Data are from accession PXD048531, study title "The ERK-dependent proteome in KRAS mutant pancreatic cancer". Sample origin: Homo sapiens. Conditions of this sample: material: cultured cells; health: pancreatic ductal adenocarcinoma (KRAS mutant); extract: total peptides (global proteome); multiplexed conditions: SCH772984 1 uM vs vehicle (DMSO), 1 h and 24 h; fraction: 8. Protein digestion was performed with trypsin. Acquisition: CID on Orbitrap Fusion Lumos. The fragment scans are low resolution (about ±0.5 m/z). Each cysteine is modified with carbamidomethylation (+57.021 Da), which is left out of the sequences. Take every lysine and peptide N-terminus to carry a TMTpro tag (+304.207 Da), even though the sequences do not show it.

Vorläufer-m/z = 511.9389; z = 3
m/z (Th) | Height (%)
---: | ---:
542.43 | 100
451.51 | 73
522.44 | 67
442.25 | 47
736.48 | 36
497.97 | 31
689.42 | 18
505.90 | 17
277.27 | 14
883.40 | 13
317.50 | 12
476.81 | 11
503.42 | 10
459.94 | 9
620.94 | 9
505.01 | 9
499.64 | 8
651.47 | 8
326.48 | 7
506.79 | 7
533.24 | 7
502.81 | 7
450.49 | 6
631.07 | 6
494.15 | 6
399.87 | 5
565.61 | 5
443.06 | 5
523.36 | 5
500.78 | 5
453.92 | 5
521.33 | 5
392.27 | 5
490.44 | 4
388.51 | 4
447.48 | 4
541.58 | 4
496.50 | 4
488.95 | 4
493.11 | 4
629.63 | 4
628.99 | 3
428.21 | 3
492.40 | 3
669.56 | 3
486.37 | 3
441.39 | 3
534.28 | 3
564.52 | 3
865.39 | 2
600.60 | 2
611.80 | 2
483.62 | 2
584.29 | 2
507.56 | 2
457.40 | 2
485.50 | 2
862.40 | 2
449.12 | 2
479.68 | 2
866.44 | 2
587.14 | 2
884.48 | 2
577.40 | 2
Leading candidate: NDSDFEAK
Assignment confidence: near certain
Theoretical neutral mass: 1532.7968 Da
Precursor error: -1.2 ppm
Explained intensity: 57%
Bond coverage: 4 of 7
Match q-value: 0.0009
Protein's organism: Homo sapiens
Order taken from the database: N1-D4
What each peak is: {"y1": 451.51, "y2": 522.44, "y3": 651.47, "b4": 736.48, "b5": 883.40, "b5 2+": 442.25, "b7 2+": 542.43, "b6-H2O 2+": 497.97, "y2 isotope": 523.36, "b5 isotope": 884.48}